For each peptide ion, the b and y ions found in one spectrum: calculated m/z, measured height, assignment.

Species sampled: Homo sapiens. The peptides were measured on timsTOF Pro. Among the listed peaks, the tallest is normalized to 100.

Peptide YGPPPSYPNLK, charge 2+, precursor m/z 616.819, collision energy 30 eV
318.145:58% <b3>
374.240:44% <y3>
415.198:46% <b4>
471.293:52% <y4>
512.250:20% <b5>
634.356:29% <y5>
721.388:19% <y6>
762.346:10% <b7>
818.441:100% <y7>
915.493:58% <y8>
1012.546:44% <y9>
1069.568:19% <y10>

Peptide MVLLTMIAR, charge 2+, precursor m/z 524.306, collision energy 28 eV
344.200:100% <b3>
359.240:33% <y3>
490.281:28% <y4>
591.328:77% <y5>
704.412:79% <y6>
817.496:70% <y7>
916.565:48% <y8>

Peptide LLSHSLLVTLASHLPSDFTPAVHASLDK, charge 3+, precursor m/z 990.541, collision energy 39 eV
451.266:66% <b4>
462.256:35% <y4>
538.298:33% <b5>
686.901:63% <b13++>
742.873:27% <y14++>
743.443:100% <b14++>
764.466:13% <b7>
799.415:38% <y15++>
863.535:34% <b8>
892.999:26% <b17++>
937.510:26% <y9>
964.583:32% <b9>
1017.057:24% <b19++>
1038.558:40% <y10>
1054.045:80% <y20++>
1077.667:24% <b10>
1103.579:38% <y21++>
1148.704:26% <b11>
1160.121:50% <y22++>
1185.626:94% <y11>
1260.179:61% <y24++>
1300.653:24% <y12>
1328.708:24% <y25++>
1484.738:26% <y14>
1485.879:40% <b14>
1597.822:13% <y15>

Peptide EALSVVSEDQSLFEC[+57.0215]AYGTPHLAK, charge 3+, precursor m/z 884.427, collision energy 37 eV
201.087:89% <b2>
314.171:52% <b3>
331.234:82% <y3>
401.203:51% <b4>
468.293:52% <y4>
479.261:56% <y9++>
500.271:75% <b5>
565.346:56% <y5>
599.340:51% <b6>
623.798:38% <y11++>
666.393:97% <y6>
686.372:94% <b7>
697.332:49% <y12++>
723.415:72% <y7>
753.874:76% <y13++>
797.390:86% <y14++>
861.419:94% <y15++>
886.478:39% <y8>
918.933:49% <y16++>
957.515:29% <y9>
983.454:76% <y17++>
1026.970:94% <y18++>
1076.504:100% <y19++>
1117.546:43% <y10>
1126.039:63% <y20++>
1145.532:30% <b11>
1161.023:90% <b21++>
1169.555:63% <y21++>
1226.097:33% <y22++>
1246.589:52% <y11>
1258.616:11% <b12>
1393.657:30% <y12>
1534.727:38% <b14>
1593.773:44% <y14>

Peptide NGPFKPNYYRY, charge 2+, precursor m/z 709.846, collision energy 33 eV
269.124:100% <b3>
501.246:39% <y3>
664.309:82% <y4>
778.352:75% <y5>
875.405:18% <y6>
1003.500:80% <y7>
1150.568:91% <y8>

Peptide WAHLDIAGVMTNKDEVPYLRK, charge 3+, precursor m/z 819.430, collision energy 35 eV
395.183:62% <b3>
508.267:74% <b4>
579.361:51% <y4>
623.294:41% <b5>
631.349:100% <y10++>
676.414:14% <y5>
736.378:53% <b6>
775.482:84% <y6>
776.882:49% <b14++>
807.415:15% <b7>
841.404:45% <b15++>
860.956:85% <y15++>
890.938:72% <b16++>
904.525:46% <y7>
975.012:66% <y17++>
1019.552:49% <y8>
1031.554:61% <y18++>
1094.545:28% <b10>
1100.083:96% <y19++>
1147.647:12% <y9>
1195.593:62% <b11>
1261.690:28% <y10>

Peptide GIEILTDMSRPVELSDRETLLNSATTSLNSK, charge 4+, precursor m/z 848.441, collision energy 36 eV
300.155:42% <b3>
348.188:39% <y3>
413.239:65% <b4>
461.272:100% <y4>
511.759:19% <y10++>
526.324:59% <b5>
548.304:65% <y5>
558.790:30% <b10++>
627.371:30% <b6>
649.352:37% <y6>
675.367:44% <y13++>
742.398:20% <b7>
750.399:56% <y7>
821.429:36% <b15++>
821.436:63% <y8>
873.439:43% <b8>
875.453:51% <y16++>
908.468:30% <y9>
918.969:47% <y17++>
956.993:75% <b17++>
960.471:8% <b9>
1021.515:57% <b18++>
1022.511:32% <y10>
1040.032:52% <y19++>
1072.039:52% <b19++>
1089.566:32% <y20++>
1116.572:43% <b10>
1128.581:42% <b20++>
1138.092:55% <y21++>
1185.123:60% <b21++>
1242.144:40% <b22++>
1285.660:9% <b23++>
1321.179:33% <b24++>
1371.703:32% <b25++>

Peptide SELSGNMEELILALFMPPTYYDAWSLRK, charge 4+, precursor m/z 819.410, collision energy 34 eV
417.198:43% <b4>
503.330:64% <y4>
700.354:20% <y11++>
719.303:34% <b7>
748.880:100% <y12++>
760.446:31% <y6>
814.401:39% <y13++>
887.935:38% <y14++>
944.477:50% <y15++>
977.388:20% <b9>
979.995:30% <y16++>
1036.537:48% <y17++>
1038.537:34% <y8>
1090.472:32% <b10>
1149.621:25% <y19++>
1203.556:18% <b11>
1316.640:16% <b12>
1387.677:14% <b13>
1399.700:32% <y11>
1496.753:25% <y12>

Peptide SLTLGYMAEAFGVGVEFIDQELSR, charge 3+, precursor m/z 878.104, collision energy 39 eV
375.235:50% <y3>
504.278:64% <y4>
632.336:93% <y5>
635.340:28% <b6>
646.828:15% <y11++>
747.363:28% <y6>
833.925:50% <y15++>
860.447:100% <y7>
1007.516:69% <y8>
1136.558:50% <y9>
1292.648:25% <y11>
1595.806:32% <y14>

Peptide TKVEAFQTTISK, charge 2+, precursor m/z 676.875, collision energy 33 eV
230.150:25% <b2>
234.145:8% <y2>
329.218:16% <b3>
347.229:11% <y3>
448.277:24% <y4>
458.261:12% <b4>
529.298:18% <b5>
549.324:22% <y5>
676.366:7% <b6>
677.383:100% <y6>
804.425:14% <b7>
824.451:13% <y7>
895.488:18% <y8>
1006.520:5% <b9>
1024.531:15% <y9>
1119.604:9% <b10>
1123.599:62% <y10>
1206.636:2% <b11>